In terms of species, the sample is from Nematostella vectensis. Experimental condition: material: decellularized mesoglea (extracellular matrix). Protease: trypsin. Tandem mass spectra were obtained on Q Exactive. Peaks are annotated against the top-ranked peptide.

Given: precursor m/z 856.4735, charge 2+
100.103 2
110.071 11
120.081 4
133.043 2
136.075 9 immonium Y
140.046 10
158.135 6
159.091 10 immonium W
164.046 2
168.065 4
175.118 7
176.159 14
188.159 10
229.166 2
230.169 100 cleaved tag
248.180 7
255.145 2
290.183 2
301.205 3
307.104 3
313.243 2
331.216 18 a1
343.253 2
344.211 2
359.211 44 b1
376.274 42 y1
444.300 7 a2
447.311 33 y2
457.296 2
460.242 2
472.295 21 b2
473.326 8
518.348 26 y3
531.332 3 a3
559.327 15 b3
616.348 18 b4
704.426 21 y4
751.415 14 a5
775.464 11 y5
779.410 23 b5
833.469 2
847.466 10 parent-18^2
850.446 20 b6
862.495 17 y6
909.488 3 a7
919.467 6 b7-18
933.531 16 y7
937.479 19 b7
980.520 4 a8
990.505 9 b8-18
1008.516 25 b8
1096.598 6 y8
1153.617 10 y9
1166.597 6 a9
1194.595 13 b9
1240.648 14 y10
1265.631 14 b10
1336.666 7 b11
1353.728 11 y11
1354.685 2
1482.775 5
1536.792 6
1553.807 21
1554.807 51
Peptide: [+229.1629]-ELSGYASAWAAK[+229.1629] (0.99)
Modifications: a TMT 6/10/11-plex tag on the N-terminus and a TMT 6/10/11-plex tag on K12
Molecular formula: C73[13C]8H124N16[15N]2O22
Error: -1.3 ppm
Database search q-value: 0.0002
Protein match: SCP domain-containing protein (NEMVEDRAFT_v1g209669, A7SBE5)
Organism: Nematostella vectensis
Measured neutral mass: 1710.932 Da
Stretches of unproven order: none